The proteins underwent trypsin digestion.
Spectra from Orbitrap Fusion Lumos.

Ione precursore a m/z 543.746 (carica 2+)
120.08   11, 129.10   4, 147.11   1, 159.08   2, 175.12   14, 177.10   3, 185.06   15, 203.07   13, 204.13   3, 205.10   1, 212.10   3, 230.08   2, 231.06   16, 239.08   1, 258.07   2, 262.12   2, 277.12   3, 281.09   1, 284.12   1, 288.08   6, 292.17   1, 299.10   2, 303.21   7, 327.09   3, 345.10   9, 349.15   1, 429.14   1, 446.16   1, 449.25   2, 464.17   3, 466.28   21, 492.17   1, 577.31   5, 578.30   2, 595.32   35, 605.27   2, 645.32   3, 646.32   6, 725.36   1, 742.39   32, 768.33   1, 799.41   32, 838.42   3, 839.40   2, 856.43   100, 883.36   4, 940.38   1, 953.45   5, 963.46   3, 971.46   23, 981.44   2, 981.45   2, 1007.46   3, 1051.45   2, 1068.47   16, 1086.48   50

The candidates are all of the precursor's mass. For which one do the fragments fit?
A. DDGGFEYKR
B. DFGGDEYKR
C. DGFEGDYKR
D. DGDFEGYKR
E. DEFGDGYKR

A, peptide DDGGFEYKR. The number of matched b and y ions is 12 for A, 6 for B, 4 for C, 6 for D and 4 for E.

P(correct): 99%
Ion assignments: F immonium 120.08, y1 175.12, internal-GF-CO 177.10, a2 203.07, internal-GF 205.10, internal-DGG 230.08, b2 231.06, internal-GGF 262.12, internal-FE 277.12, b3 288.08, internal-YK 292.17, y2 303.21, b4-H2O 327.09, b4 345.10, y3-NH3 449.25, a5 464.17, y3 466.28, b5 492.17, y4-H2O 577.31, y4-NH3 578.30, y4 595.32, y5-NH3 725.36, y5 742.39, y6 799.41, y7-H2O 838.42, y7-NH3 839.40, y7 856.43, y8-H2O 953.45, y8 971.46, p 1086.48